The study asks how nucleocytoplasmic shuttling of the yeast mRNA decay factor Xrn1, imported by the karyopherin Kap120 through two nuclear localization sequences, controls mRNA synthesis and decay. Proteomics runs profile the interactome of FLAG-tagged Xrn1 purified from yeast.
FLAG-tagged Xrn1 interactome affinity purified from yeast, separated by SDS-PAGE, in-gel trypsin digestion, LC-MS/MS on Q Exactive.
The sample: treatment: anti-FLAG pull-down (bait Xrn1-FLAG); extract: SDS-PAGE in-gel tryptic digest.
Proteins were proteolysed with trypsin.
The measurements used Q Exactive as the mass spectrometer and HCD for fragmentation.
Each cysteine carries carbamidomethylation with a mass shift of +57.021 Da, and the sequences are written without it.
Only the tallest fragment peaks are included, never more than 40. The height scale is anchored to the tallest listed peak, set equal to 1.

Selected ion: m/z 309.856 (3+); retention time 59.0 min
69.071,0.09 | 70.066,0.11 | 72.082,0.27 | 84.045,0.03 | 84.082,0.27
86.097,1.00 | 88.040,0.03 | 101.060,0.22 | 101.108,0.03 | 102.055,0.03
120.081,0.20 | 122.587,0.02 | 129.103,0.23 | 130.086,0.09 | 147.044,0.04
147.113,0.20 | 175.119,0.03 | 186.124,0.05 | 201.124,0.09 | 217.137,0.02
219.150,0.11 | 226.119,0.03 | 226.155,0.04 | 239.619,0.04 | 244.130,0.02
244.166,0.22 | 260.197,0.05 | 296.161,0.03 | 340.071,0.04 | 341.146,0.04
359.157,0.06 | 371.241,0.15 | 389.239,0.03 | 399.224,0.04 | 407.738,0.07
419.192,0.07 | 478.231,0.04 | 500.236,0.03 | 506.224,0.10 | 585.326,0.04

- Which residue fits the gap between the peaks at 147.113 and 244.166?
  The observed gap, 97.053, agrees with the residue mass of proline (P), 97.053.

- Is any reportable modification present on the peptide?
  No, nothing to report.

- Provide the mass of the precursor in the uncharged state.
  Neutral mass: 926.546 Da; formula: (m/z − 1.00728) × 3.

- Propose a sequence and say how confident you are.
  IKVDEVPK (99%)

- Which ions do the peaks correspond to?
  70.07: immonium P
72.08: immonium V
84.05: immonium E-H2O
84.08: immonium K-NH3
86.10: immonium L/I
88.04: immonium D
101.11: immonium K
102.06: immonium E
122.59: y2++
129.10: y1-H2O
130.09: y1-NH3
147.11: y1
226.16: y2-H2O
244.17: y2
399.22: y7-NH3++
407.74: y7++
585.33: b5

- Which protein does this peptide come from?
  Suppressor protein SRP40 (SRP40, P32583), residues 6 to 13.